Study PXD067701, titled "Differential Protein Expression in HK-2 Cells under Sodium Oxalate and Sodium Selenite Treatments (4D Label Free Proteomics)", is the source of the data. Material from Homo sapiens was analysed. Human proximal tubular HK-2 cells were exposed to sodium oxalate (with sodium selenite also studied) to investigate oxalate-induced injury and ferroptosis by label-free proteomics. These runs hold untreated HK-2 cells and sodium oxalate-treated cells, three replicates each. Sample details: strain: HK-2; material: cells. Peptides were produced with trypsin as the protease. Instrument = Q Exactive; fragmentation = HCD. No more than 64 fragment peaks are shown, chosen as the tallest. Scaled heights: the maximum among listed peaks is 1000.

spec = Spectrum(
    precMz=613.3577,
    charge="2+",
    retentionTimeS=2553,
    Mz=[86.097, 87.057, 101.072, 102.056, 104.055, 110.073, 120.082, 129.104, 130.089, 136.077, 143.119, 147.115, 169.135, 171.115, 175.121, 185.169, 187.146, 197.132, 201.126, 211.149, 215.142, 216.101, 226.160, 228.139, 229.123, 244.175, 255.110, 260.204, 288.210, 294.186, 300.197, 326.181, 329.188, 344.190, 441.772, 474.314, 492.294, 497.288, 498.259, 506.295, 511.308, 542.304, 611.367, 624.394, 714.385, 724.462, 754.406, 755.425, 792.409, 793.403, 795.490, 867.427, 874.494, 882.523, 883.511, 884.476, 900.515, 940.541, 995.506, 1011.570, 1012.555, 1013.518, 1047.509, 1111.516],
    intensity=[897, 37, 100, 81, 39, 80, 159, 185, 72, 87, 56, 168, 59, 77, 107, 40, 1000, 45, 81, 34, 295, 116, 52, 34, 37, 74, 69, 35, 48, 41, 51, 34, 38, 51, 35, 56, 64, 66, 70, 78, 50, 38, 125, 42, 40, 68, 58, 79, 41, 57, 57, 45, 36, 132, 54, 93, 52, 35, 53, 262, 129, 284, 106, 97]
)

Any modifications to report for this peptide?
No, there is none to report.

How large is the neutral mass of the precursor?
1224.701 Da, found by subtracting 1.00728 from the m/z and multiplying the difference by 2.

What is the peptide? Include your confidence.
TIESAIHSVLR
Estimated probability: 0.99

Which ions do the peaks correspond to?
y1 175.121; y2 288.210; y4 474.314; y5 611.367; y6 724.462; y7 795.490; y8 882.523; y9 1011.570; b2 215.142; y9-H2O++ 497.288; b2-H2O 197.132; a2 187.146; internal SVL 300.197; imm. L/I 86.097; imm. E 102.056; imm. H 110.073

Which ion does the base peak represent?
m/z 187.146 is identified as a2, representing the first 2 residues (TI), charge 1+, minus CO.

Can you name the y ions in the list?
y1, y2, y4, y5, y6, y7, y8 and y9.

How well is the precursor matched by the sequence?
Computed m/z 613.3486, giving +14.8 ppm error.